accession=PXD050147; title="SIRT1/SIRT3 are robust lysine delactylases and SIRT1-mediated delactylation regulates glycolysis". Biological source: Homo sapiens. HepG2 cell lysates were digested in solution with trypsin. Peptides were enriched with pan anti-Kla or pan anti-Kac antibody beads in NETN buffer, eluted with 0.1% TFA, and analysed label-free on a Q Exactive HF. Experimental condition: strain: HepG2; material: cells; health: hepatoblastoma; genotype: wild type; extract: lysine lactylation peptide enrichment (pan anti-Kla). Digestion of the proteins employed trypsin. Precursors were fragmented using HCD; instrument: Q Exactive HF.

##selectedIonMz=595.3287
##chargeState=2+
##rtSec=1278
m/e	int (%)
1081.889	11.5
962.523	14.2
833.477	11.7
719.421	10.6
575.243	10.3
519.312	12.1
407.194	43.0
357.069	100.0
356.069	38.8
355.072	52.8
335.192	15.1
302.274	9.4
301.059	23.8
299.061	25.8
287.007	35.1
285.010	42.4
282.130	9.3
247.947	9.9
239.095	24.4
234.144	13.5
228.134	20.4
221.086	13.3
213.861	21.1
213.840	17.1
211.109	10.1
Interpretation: LNENK[Lactyl]ALTSK [0.90]
Molecular formula: C50H88N14O19; Monoisotopic mass: 1188.6350 Da; Precursor error: +6.6 ppm; Intensity explained: 18%; Bond coverage: 6 of 9; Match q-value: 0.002; Protein: Cysteine-rich PDZ-binding protein (CRIPT, Q9P021); Position in protein: 34-43; Protein's organism: Homo sapiens; Observed mass: 1188.643 Da; Residues the ladder does not order: L1-N2, A6-L7, S9-K10
Fragment ions: 211.109 b2-NH3 | 228.134 b2 | 234.144 y2 | 335.192 y3 | 519.312 y5 | 719.421 y6 | 833.477 y7 | 962.523 y8